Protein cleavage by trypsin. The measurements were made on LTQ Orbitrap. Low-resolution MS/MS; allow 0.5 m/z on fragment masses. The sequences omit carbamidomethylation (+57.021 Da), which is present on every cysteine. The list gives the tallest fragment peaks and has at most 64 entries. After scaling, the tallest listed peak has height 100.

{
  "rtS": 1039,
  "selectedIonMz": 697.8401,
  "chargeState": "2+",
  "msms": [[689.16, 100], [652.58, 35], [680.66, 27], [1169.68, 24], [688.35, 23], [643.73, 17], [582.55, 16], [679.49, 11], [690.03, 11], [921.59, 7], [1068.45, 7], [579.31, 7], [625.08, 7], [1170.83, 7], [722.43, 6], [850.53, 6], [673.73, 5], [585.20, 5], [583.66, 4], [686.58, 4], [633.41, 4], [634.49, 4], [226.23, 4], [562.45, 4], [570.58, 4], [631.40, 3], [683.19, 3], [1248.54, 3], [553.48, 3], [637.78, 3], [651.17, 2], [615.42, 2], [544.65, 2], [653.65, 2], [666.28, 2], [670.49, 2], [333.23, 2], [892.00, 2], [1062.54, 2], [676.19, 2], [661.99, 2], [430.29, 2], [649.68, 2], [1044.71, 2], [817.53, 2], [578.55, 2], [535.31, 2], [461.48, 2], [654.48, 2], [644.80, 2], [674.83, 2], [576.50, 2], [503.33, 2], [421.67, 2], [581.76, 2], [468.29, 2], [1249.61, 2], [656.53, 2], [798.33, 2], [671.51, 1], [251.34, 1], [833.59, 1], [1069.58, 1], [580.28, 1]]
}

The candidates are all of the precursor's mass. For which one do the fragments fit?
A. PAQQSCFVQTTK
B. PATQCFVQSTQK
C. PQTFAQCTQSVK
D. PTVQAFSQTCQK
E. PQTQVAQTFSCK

Final answer: C, PQTFAQCTQSVK.

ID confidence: 99%
Fragment matches:
m/z 226.23: b2
m/z 333.23: y3
m/z 562.45: y5
m/z 689.16: prec-H2O²⁺
m/z 722.43: y6
m/z 850.53: y7
m/z 921.59: y8
m/z 1062.54: b9
m/z 1169.68: y10
m/z 1170.83: y10 M+1
m/z 1248.54: b11
m/z 1249.61: b11 M+1